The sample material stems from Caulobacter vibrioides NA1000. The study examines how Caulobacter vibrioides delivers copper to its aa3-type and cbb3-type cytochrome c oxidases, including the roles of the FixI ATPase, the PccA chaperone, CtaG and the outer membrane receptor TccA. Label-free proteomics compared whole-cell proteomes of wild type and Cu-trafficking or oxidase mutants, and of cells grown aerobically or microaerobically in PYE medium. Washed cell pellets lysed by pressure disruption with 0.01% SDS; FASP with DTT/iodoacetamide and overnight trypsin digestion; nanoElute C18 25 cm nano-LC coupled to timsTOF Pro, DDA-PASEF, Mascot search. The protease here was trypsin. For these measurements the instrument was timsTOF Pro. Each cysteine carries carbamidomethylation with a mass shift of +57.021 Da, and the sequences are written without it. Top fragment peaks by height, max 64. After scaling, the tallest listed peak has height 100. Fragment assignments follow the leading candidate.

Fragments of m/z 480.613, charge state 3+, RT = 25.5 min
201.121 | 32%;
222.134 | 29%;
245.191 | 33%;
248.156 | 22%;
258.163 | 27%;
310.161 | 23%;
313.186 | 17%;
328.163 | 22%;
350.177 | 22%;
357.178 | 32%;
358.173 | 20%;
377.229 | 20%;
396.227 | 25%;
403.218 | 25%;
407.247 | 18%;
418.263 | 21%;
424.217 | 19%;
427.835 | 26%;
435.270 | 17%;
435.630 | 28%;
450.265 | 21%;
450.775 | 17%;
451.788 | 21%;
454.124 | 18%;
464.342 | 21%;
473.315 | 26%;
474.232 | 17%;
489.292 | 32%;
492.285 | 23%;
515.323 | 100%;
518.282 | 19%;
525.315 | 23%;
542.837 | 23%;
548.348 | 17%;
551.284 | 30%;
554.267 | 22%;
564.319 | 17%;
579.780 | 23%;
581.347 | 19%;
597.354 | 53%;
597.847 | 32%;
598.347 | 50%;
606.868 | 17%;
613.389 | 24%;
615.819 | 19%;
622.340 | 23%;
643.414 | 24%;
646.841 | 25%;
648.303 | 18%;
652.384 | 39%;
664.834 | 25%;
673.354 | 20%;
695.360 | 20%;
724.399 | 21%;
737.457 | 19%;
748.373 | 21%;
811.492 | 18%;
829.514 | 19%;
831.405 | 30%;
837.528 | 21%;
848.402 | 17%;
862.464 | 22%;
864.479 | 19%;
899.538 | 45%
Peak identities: 248.156: y_2 | 418.263: y_4 | 515.323: y_5 | 258.163: y_5^2 | 643.414: y_6 | 899.538: y_9 | 450.265: y_9^2 | 357.178: b_3 | 377.229: y_7-H2O^2 | 597.354: y_12-H2O^2 | 597.847: y_12-NH3^2 | 201.121: a_2 | 313.186: LQA internal
Suggested sequence: DLQAIAGQKPVATK
Confidence: good
Other possibilities: none close
Modified residues: none; Elemental formula: C63H110N18O20; Matched intensity: 28%; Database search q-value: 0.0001; Protein's organism: Caulobacter vibrioides; Precursor neutral mass: 1438.817 Da